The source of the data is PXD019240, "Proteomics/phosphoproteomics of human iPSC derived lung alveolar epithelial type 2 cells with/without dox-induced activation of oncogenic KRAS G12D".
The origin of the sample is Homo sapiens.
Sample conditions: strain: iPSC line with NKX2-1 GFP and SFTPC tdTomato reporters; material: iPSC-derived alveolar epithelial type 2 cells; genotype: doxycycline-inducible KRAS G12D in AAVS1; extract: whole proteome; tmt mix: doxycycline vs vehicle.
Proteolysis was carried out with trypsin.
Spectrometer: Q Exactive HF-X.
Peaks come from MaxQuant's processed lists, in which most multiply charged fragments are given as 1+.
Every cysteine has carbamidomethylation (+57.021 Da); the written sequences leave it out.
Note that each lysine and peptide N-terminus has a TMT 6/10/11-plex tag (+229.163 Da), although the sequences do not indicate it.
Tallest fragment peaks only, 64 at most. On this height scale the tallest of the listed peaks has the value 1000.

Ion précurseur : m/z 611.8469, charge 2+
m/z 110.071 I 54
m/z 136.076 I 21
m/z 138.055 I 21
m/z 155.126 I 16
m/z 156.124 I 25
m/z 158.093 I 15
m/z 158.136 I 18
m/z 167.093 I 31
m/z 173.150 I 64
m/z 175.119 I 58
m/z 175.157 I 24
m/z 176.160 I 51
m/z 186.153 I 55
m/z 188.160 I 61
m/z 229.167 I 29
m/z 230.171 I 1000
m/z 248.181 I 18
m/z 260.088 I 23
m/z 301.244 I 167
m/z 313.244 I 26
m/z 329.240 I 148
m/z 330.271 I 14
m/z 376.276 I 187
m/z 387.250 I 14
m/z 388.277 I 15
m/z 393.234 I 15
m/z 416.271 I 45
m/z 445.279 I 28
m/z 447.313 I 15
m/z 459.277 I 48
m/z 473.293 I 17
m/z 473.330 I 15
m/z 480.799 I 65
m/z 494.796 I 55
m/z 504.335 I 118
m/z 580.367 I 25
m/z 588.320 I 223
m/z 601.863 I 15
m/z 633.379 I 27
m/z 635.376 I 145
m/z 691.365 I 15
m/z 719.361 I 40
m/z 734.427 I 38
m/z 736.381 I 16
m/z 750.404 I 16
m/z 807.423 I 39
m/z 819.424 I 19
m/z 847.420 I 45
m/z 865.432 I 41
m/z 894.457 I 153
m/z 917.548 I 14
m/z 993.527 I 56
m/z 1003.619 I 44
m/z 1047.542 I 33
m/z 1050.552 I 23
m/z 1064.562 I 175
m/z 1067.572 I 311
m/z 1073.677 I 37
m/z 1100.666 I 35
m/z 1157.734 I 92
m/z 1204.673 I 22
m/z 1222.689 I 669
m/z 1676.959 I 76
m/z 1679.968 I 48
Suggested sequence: VSGDMQK
Estimated probability: 99%
Elemental formula: C46[13C]8H93N11[15N]2O16S
Precursor error: -0.0 ppm
Share of listed intensity explained: 61%
Bond coverage: 6 of 6
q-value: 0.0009
Precursor neutral mass: 1221.679 Da
Matched peaks: 230.171 -> whole tag, 1222.689 -> prec, 588.320 -> b4, 376.276 -> y1, 301.244 -> a1, 894.457 -> y6, 329.240 -> b1, 635.376 -> y3, 504.335 -> y2, 847.420 -> b6, 416.271 -> b2, 719.361 -> b5, 807.423 -> y5, 260.088 -> internal SGD, 819.424 -> a6, 473.293 -> b3, 750.404 -> y4, 691.365 -> a5, 388.277 -> a2